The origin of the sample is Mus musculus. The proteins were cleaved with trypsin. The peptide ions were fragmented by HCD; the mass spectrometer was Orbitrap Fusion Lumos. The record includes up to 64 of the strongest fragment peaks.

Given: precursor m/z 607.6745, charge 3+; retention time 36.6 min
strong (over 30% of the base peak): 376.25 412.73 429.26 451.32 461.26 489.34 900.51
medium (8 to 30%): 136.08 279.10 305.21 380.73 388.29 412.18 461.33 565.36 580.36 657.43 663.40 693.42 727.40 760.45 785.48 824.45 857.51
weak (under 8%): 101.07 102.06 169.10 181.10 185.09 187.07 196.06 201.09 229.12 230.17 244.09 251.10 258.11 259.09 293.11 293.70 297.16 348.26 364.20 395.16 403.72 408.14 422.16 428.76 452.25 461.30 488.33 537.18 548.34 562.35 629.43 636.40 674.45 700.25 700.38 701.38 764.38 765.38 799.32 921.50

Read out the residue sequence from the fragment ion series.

The neutral mass calculated from the precursor m/z 607.6745 and charge 3+ is 1820.002 Da.

Reading the y ions from the C-terminus, with water plus a proton (19.018) as the start:
y1 451.32: +432.30 = K(+304.21)
y2 580.36: +129.04 = E
y3 727.40: +147.04 = M(+15.99)
y4 824.45: +97.05 = P
y5 921.50: +97.05 = P
Gap between the last y ion and the whole peptide (MH+): 899.51 = residues not identified by this step

b-ion ladder, read starting at the N-terminus, from a single proton (1.007):
b1 376.25: +375.24 = A with the terminal +304.21
b2 489.34: +113.09 = L/I
b4 657.43: +168.09 = a gap consistent with A + P
b5 785.48: +128.05 = Q
b6 900.51: +115.03 = D

Putting the steps together: (+304.21)-AL<168.09>QDPPM(+15.99)EK(+304.21). This is not a full sequence. Any L could be I.

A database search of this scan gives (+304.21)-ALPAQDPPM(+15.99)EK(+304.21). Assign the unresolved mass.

168.09 = PA (calculated 168.090)
Total: 1820.000 Da calculated, 1820.002 Da from the precursor.

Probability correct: 99%
Identified fragments: b2 = 489.34, y5++ = 461.26, y5-CH4SO++ = 429.26, b1 = 376.25, y1 = 451.32, y4++ = 412.73, b6 = 900.51, y4-CH4SO = 760.45, y2 = 580.36, y4-CH4SO++ = 380.73, b4 = 657.43, y4 = 824.45, tag ion = 305.21, internal PAQD = 412.18, y3-CH4SO = 663.40, y5-CH4SO = 857.51, b5 = 785.48, y3 = 727.40, y5 = 921.50, Imm-E = 102.06, internal QD = 244.09, a1 = 348.26, y2-H2O = 562.35, internal PAQ = 297.16, a4 = 629.43, y3++ = 364.20, Imm-Q = 101.07, y5-H2O++ = 452.25, internal PA = 169.10, y4-H2O++ = 403.72